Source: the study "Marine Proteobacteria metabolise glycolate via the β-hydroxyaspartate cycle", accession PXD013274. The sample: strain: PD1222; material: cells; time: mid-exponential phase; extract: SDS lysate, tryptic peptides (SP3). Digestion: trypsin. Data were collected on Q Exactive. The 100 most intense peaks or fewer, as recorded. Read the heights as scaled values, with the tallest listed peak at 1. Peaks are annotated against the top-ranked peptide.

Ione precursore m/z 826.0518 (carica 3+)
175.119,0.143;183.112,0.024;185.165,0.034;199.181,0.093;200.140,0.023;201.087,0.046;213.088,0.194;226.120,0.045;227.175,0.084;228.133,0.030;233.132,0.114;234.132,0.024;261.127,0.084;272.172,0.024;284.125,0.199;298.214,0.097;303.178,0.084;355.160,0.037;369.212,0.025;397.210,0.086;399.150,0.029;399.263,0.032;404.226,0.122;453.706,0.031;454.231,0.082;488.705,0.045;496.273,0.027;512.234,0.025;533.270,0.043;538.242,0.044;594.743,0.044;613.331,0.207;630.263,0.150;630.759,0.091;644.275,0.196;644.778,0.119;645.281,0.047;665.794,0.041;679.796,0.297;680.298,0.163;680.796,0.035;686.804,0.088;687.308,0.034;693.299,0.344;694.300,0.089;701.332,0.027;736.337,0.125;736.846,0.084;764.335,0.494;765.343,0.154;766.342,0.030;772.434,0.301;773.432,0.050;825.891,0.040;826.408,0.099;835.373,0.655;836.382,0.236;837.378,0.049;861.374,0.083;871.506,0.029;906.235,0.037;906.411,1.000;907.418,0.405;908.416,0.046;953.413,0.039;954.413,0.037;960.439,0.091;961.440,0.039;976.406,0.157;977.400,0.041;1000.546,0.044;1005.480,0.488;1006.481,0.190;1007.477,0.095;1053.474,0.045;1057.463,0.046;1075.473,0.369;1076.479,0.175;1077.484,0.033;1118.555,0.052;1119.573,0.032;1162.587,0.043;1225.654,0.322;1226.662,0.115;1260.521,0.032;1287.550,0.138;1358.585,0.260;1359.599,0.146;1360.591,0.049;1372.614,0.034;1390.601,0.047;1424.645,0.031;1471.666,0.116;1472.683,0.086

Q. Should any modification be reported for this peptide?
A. The answer is yes: carbamidomethylation on C18.

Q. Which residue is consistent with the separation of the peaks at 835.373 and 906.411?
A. The gap amounts to 71.038; the matching residue is alanine (A) at residue mass 71.037.

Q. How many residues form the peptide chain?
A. Residues: 23.

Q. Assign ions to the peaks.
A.
175.12: y1+ +R
303.18: y3+ +GA
404.23: y4+ +T
533.27: y5+ +E
693.30: y6+ +C[Carbamidomethyl]
764.34: y7+ +A
835.37: y8+ +A
906.41: y9+ +A
453.71: y9++
1005.48: y10+ +V
1118.56: y11+ +L
701.33: y14++ +PDA
960.44: b8+
1075.47: b9+ +D
538.24: b9++
1287.55: b11+ +PD
644.28: b11++
1358.59: b12+ +A
679.80: b12++
1471.67: b13+ +L
736.34: b13++
1057.46: b9-H2O+
201.09: internal AE
213.09: internal DP
284.13: internal PDA
397.21: internal PDAL
399.15: internal DPDA
644.78: b11++ M+1
645.28: b11++ M+2
680.30: b12++ M+1
680.80: b12++ M+2
694.30: y6+ M+1
765.34: y7+ M+1
766.34: y7+ M+2
836.38: y8+ M+1
837.38: y8+ M+2
907.42: y9+ M+1
908.42: y9+ M+2
961.44: b8+ M+1
1006.48: y10+ M+1
1007.48: y10+ M+2
1076.48: b9+ M+1
1077.48: b9+ M+2
1359.60: b12+ M+1
1360.59: b12+ M+2

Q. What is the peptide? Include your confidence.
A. VPYREDAEDPDALVAAAC[Carbamidomethyl]ETGAR (confident)

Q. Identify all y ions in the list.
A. y1, y3, y4, y5, y6, y7, y8, y9, y10, y11 and y14.

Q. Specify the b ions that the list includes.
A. b8, b9, b11, b12 and b13.

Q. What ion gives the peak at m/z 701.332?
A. m/z 701.332, ion y14++, the last 14 residues (PDALVAAACETGAR), charge 2+.